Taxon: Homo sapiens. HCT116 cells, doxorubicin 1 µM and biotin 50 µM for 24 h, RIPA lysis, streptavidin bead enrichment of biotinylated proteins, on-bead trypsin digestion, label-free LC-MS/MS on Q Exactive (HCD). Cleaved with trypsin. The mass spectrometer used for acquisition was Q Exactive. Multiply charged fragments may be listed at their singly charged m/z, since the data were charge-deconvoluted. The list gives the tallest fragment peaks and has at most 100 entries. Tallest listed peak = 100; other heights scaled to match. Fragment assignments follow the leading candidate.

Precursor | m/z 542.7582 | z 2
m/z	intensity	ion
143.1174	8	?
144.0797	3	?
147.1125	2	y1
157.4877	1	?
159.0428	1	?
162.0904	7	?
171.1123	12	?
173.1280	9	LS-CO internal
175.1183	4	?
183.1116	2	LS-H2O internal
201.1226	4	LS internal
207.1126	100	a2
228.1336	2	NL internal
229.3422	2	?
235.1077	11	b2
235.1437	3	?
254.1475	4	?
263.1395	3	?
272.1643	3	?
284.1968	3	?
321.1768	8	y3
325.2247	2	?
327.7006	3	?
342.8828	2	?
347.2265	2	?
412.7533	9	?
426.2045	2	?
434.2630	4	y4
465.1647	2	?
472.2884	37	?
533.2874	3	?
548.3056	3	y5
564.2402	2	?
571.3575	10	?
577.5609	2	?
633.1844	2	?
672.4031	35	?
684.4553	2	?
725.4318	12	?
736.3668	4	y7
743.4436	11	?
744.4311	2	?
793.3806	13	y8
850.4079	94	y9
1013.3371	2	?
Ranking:
1. SFGGGMNLSSK (0.99)
Elemental formula: C45H73N13O16S
Calculated mass: 1083.5019 Da
Precursor mass error: -0.0 ppm
Backbone bonds with an ion: 7 of 10
Source protein: Mitochondrial-processing peptidase subunit beta (PMPCB, O75439)
Order not fixed by the main ion series: S1-F2, G5-M6